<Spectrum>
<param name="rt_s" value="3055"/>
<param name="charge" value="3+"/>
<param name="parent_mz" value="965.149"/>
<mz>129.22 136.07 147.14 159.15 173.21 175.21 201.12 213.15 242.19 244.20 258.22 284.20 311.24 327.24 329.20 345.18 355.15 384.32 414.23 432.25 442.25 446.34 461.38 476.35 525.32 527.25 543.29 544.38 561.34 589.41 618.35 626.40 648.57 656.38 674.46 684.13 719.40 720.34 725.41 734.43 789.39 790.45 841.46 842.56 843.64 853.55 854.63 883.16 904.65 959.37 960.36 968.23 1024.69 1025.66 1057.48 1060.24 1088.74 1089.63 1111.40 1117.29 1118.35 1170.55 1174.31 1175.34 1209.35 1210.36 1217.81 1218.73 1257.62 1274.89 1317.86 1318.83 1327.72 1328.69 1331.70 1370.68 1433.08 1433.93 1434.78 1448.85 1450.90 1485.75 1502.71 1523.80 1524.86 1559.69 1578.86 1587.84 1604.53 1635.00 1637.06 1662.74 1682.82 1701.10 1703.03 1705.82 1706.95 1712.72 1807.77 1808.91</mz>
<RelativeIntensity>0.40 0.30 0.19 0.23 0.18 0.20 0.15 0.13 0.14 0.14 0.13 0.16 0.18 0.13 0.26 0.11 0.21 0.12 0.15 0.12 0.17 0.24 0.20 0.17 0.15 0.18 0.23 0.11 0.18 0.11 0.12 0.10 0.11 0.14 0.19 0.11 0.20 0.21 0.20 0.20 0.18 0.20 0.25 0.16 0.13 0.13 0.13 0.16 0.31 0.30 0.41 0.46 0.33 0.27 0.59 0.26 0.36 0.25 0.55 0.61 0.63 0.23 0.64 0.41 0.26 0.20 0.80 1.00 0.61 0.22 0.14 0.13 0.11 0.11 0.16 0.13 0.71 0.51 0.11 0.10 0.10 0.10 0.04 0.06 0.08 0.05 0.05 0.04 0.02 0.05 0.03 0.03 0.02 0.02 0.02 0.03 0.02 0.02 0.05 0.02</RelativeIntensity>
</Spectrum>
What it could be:
* SATSLSNGGAIQTQESGIKESLSWGTQR (0.99)
Modifications: none
Calculated monoisotopic mass: 2892.4213 Da
Intensity explained: 27%
Backbone bonds with an ion: 15 of 27
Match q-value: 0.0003
From protein: Voltage-dependent N-type calcium channel subunit alpha-1B (Cacna1b, O55017)
Protein's organism: Mus musculus
Stretches of unproven order: S1-T3, S4-L5, Q12-T13, S16-I18, K19-L22, S23-W24, G25-Q27
Fragment ions: 175.21: y1 +R | 461.38: y4 +GTQ | 734.43: y6 +SW | 1448.85: y13 | 789.39: y14++ +E | 1705.82: y15 +Q | 853.55: y15++ | 968.23: y17++ +QT | 1024.69: y18++ +I | 1060.24: y19++ +A | 1088.74: y20++ +G | 1117.29: y21++ +G | 1174.31: y22++ +N | 1217.81: y23++ +S | 1317.86: y25++ +SL | 1703.03: b18 | 1559.69: y14-H2O | 242.19: b3-H2O | 329.20: b4-H2O | 442.25: b5-H2O | 1170.55: b13-H2O | 432.25: a5 | 1706.95: y15 13C

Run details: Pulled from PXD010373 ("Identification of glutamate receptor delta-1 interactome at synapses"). Species: Mus musculus. Digestion was done with trypsin. How were the spectra acquired? On Orbitrap Fusion Lumos, using HCD. Fragment m/z values are accurate only to about 0.5.